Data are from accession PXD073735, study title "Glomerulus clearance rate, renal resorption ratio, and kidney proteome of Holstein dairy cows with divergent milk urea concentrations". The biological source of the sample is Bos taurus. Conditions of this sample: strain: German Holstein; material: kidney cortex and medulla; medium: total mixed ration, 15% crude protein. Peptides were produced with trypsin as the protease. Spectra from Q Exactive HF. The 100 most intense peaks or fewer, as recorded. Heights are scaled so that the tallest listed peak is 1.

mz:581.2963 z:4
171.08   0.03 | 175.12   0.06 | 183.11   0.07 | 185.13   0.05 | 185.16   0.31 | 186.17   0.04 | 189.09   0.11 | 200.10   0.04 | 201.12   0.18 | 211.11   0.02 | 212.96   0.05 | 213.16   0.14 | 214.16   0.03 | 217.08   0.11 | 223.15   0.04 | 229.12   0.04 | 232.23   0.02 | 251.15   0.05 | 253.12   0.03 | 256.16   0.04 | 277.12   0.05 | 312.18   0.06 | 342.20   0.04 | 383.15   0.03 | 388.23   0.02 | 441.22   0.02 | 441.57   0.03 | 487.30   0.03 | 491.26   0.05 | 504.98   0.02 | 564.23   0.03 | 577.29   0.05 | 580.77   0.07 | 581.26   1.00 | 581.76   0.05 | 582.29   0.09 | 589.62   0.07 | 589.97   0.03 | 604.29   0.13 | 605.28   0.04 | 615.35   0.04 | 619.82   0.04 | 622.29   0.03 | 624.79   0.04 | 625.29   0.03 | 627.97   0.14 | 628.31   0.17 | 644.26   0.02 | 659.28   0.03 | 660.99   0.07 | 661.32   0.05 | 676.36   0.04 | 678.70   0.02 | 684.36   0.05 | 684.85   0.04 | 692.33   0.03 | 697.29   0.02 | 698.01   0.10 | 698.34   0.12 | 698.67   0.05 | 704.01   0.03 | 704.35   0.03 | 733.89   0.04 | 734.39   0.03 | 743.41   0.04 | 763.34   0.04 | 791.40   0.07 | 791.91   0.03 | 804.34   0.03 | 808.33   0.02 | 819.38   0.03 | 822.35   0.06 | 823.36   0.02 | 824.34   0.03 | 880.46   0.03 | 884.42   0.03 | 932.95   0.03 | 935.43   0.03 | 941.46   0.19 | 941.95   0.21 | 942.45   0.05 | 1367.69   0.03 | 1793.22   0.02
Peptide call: LVEVNGEN[Deamidated]VEKETHQQVVNR [85%]; or LVEVN[Deamidated]GENVEKETHQQVVNR [15%]
The site of the modification is ambiguous.
Modified residues: deamidation on N8; Chemical formula: C97H160N30O36; Monoisotopic mass: 2321.1612 Da; Error: -2.2 ppm; Share of listed intensity explained: 43%; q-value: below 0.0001; Protein match: Na(+)/H(+) exchange regulatory cofactor NHE-RF1 (NHERF1, Q3SZK8); Residues: 59-78; Taxon: Bos taurus; Measured neutral mass: 2321.156 Da
Matched peaks (first sequence): 175.12: y1, 388.23: y3, 487.30: y4, 615.35: y5, 743.41: y6, 880.46: y7, 491.26: y8^2, 619.82: y10^2, 1367.69: y11, 684.36: y11^2, 733.89: y12^2, 791.40: y13^2, 884.42: y15^2, 589.97: y15^3, 941.46: y16^2, 627.97: y16^3, 660.99: y17^3, 704.01: y18^3, 213.16: b2, 342.20: b3, 932.95: y16-NH3^2, 185.16: a2, 201.12: int(VE-CO), 211.11: int(VE-H2O), 229.12: int(VE), 186.17: a2 13C, 628.31: y16^3 13C, 661.32: y17^3 13C, 684.85: y11^2 13C, 704.35: y18^3 13C, 734.39: y12^2 13C, 791.91: y13^2 13C, 941.95: y16^2 13C, 942.45: y16^2 13C2